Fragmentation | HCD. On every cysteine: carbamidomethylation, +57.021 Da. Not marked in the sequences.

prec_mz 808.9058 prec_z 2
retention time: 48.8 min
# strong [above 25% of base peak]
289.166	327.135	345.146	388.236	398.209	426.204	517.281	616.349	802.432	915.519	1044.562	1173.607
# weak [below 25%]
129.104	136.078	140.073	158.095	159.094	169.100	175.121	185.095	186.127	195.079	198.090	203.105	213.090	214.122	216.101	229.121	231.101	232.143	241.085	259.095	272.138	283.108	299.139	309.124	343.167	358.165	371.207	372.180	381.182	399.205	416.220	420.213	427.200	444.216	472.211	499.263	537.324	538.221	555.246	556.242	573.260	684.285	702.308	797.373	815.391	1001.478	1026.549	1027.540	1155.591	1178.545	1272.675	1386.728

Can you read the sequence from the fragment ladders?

Converting the precursor at m/z 808.9058 (2+) to neutral mass gives 1615.797 Da.

The y series goes from the C-terminus, and its starting value is water plus a proton (19.018):
y1 175.121: +156.103 = R
y2 232.143: +57.022 = G
y3 289.166: +57.023 = G
y4 388.236: +99.070 = V
y5 517.281: +129.045 = E
y6 616.349: +99.068 = V
y7 802.432: +186.083 = W
y8 915.519: +113.087 = L/I
y9 1044.562: +129.043 = E
y10 1173.607: +129.045 = E
y11 1272.675: +99.068 = V
y12 1386.728: +114.053 = N
Spacing between the final y ion and MH+: 230.08 = a gap consistent with E + T

b ions: N-terminus first, starting mass one proton (1.007):
b2 231.101: +230.094 = a gap consistent with E + T, or M + V
b3 345.146: +114.045 = N
b4 444.216: +99.070 = V
b5 573.260: +129.044 = E
b6 702.308: +129.048 = E
b7 815.391: +113.083 = L/I
b8 1001.478: +186.087 = W

Partial sequence: [230.094]NVEELWVEVGGR. Each L may be isoleucine.

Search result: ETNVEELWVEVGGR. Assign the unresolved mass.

ET weighs 230.090, for the gap of 230.094.
Its calculated mass is 1615.784 Da, and the precursor gives 1615.797.

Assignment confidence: near certain, 99%
Peak annotations: 158.095 -> y(1)-NH3; 159.094 -> imm. W; 175.121 -> y(1); 186.127 -> internal NV-CO; 198.090 -> internal TN-H2O; 203.105 -> a(2); 213.090 -> b(2)-H2O; 214.122 -> internal NV; 216.101 -> internal TN; 229.121 -> internal VE; 231.101 -> b(2); 232.143 -> y(2); 241.085 -> internal EE-H2O; 259.095 -> internal EE; 272.138 -> y(3)-NH3; 289.166 -> y(3); 327.135 -> b(3)-H2O; 343.167 -> internal NVE; 345.146 -> b(3); 358.165 -> internal VEE; 371.207 -> y(4)-NH3; 372.180 -> internal EEL; 388.236 -> y(4); 416.220 -> a(4); 426.204 -> b(4)-H2O; 444.216 -> b(4); 472.211 -> internal NVEE; 517.281 -> y(5); 555.246 -> b(5)-H2O; 573.260 -> b(5); 616.349 -> y(6); 702.308 -> b(6); 797.373 -> b(7)-H2O; 802.432 -> y(7); 815.391 -> b(7); 915.519 -> y(8); 1001.478 -> b(8); 1026.549 -> y(9)-H2O; 1027.540 -> y(9)-NH3; 1044.562 -> y(9); 1155.591 -> y(10)-H2O; 1173.607 -> y(10); 1272.675 -> y(11); 1386.728 -> y(12)